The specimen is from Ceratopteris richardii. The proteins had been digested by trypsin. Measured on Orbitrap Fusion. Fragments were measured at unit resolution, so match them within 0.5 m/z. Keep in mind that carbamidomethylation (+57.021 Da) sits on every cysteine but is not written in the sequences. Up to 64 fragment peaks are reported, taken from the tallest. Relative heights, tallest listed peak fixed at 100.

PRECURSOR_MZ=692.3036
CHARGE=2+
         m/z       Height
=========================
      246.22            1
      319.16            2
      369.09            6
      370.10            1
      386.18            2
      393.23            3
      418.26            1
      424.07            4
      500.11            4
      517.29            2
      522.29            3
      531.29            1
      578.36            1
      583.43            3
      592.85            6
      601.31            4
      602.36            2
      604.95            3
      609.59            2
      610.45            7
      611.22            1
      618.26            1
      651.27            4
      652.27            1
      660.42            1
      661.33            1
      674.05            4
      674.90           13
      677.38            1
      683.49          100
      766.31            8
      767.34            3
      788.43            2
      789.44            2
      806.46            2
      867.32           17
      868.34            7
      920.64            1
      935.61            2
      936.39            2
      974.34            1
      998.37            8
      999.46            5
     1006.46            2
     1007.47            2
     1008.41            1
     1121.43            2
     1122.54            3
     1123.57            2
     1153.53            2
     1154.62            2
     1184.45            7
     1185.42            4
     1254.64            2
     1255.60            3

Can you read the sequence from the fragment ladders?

Precursor m/z 692.3036 at 2+ works out to 1382.593 Da neutral mass.

The y-ion series, read from the C-terminus, with a start of 19.018 (water plus a proton):
y 393.23: +374.21 = a gap (residues unknown)
y 522.29: +129.06 = E
y 651.27: +128.98 = E
y 766.31: +115.04 = D
y 867.32: +101.01 = T
y 998.37: +131.05 = M
y 1184.45: +186.08 = W
y 1255.60: +71.15 = A
Beyond the last y ion, up to the whole peptide (MH+): 128.00 = K/Q

From the N-terminus, the b series, with one proton (1.007) as its origin:
b 386.18: +385.17 = a gap (residues unknown)
b 618.26: +232.08 = a gap that fits M + T (order open)

Reading, N- to C-terminus: (K/Q)AWMTDEE{374.21} (unresolved stretches are given as masses).

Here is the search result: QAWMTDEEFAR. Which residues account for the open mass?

FAR accounts for the 374.21 gap (calc. 374.207).
Calculated mass 1382.593 Da; observed 1382.593 Da.

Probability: 99%
Fragment ions: 683.49 p-H2O++; 867.32 y7; 766.31 y6; 998.37 y8; 868.34 y7 isotope; 1184.45 y9; 369.09 b3-NH3; 592.85 y9++; 999.46 y8 isotope; 1185.42 y9 isotope; 601.31 b5-NH3; 651.27 y5; 500.11 b4-NH3; 767.34 y6 isotope; 393.23 y3; 522.29 y4; 1255.60 y10; 386.18 b3; 1121.43 b9-NH3; 602.36 b5-NH3 isotope; 618.26 b5; 370.10 b3-NH3 isotope; 652.27 y5 isotope